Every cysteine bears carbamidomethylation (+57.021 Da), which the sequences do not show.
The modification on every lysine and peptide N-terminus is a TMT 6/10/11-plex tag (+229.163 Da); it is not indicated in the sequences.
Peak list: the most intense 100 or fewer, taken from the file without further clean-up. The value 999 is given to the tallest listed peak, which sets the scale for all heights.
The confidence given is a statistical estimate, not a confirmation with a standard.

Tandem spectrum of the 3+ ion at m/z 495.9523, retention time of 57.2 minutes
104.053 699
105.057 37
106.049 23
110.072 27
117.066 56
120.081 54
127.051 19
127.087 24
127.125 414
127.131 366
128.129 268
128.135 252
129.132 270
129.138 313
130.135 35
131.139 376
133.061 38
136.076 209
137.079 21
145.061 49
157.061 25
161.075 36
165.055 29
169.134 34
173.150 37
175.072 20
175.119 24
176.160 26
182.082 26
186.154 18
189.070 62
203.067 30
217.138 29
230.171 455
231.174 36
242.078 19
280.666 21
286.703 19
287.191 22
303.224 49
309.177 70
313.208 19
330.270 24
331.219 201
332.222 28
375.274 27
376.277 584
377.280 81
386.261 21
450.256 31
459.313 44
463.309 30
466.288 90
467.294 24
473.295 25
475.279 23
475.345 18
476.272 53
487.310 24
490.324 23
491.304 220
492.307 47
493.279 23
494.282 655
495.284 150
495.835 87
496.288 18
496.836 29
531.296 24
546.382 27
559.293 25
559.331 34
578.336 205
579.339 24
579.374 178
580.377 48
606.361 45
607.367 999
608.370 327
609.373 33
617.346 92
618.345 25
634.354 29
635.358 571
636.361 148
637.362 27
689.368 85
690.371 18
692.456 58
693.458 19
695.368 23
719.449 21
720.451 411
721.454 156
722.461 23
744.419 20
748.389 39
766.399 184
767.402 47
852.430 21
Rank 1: TYLIMGSDK [99%]
Bond coverage: 8 of 8
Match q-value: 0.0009
Residues whose order the peaks leave open: none
Ions assigned: 376.277 -> y1, 491.304 -> y2, 578.336 -> y3, 635.358 -> y4, 766.399 -> y5, 331.219 -> b1, 494.282 -> b2, 607.367 -> b3, 720.451 -> b4, 473.295 -> y2-H2O, 280.666 -> y3-H2O(2+), 617.346 -> y4-H2O, 309.177 -> y4-H2O(2+), 748.389 -> y5-H2O, 476.272 -> b2-H2O, 303.224 -> a1, 466.288 -> a2, 579.374 -> a3, 692.456 -> a4, 117.066 -> internal GS-CO, 127.051 -> internal GS-H2O, 145.061 -> internal GS, 161.075 -> internal MG-CO, 175.072 -> internal SD-CO, 189.070 -> internal MG, 203.067 -> internal SD, 104.053 -> Imm-M, 136.076 -> Imm-Y, 230.171 -> cleaved tag, 127.125 -> tag reporter, 127.131 -> tag reporter, 128.129 -> tag reporter, 128.135 -> tag reporter, 129.132 -> tag reporter, 129.138 -> tag reporter, 130.135 -> tag reporter, 131.139 -> tag reporter, 105.057 -> Imm-M M+1, 137.079 -> Imm-Y M+1, 231.174 -> cleaved tag M+1, 332.222 -> b1 M+1, 377.280 -> y1 M+1, 467.294 -> a2 M+1, 492.307 -> y2 M+1, 495.284 -> b2 M+1, 496.288 -> b2 M+2, 579.339 -> y3 M+1, 580.377 -> a3 M+1, 608.370 -> b3 M+1, 609.373 -> b3 M+2, 618.345 -> y4-H2O M+1, 636.361 -> y4 M+1, 637.362 -> y4 M+2, 693.458 -> a4 M+1, 721.454 -> b4 M+1, 722.461 -> b4 M+2, 767.402 -> y5 M+1

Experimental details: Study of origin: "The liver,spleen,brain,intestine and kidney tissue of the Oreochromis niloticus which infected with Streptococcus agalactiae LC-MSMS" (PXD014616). Sample species: Oreochromis niloticus niloticus. Conditions of this sample: fraction: 5. Cleavage enzyme: trypsin. Data were collected with HCD fragmentation on Q Exactive.